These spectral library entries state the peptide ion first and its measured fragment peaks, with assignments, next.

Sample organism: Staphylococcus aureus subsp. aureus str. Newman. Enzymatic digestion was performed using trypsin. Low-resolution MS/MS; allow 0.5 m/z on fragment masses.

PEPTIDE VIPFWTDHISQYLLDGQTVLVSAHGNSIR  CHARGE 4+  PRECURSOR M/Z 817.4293
515.4,10
627.4,16
638.5,47
648.6,18
681.1,25
691.4,24
695.0,91
711.1,19
720.0,95 y14²⁺
744.5,131 b6 or b12²⁺
751.6,64
760.3,103
764.6,999
765.4,30
777.6,236 y15²⁺
801.0,59 b13²⁺
834.1,220 y16²⁺
835.0,22
841.5,17
857.7,27 b14²⁺
875.7,23 y24³⁺
890.7,62 y17²⁺
914.8,17
915.5,17
937.8,38 y25³⁺
940.7,18
972.0,25 y18²⁺
972.7,21
986.8,32 y26³⁺
1013.3,57
1019.1,807 y27³⁺
1020.1,11
1053.8,14
1079.8,13
1113.6,12
1247.5,11
Conf.: very strong, 99%

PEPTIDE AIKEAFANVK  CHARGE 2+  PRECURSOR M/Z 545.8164
157.1,10
175.2,11
183.2,11
185.1,16
201.2,23
215.1,13
229.1,23 y2-NH3
242.3,11
243.2,19
246.2,14 y2
288.2,33
300.2,30
313.3,24 b3
324.3,16
329.2,12
343.3,17
360.3,22 y3
374.7,14
399.3,17
417.3,58
424.3,46 b4-H2O
431.3,184 y4
442.3,99 b4
445.3,129
453.8,999 y8²⁺
510.1,68
513.4,61 b5
519.2,25
527.6,55
528.4,124
536.5,739 precursor-H2O²⁺
537.4,82
578.4,116 y5
579.3,14 y5 isotope
604.2,70
619.4,77
620.6,25
649.5,350 y6
650.5,45 y6 isotope
656.2,363
660.6,35 b6
689.9,114
693.2,75
731.5,28 b7
735.2,39
748.5,77
749.5,18
760.5,56 y7-H2O
778.5,652 y7
779.5,49 y7 isotope
787.5,12
845.6,37 b8
861.5,57
862.5,19
889.6,11
906.6,221 y8
907.6,20 y8 isotope
927.6,16
944.6,41 b9
945.7,11 b9 isotope
962.8,12
Conf.: very strong, 99%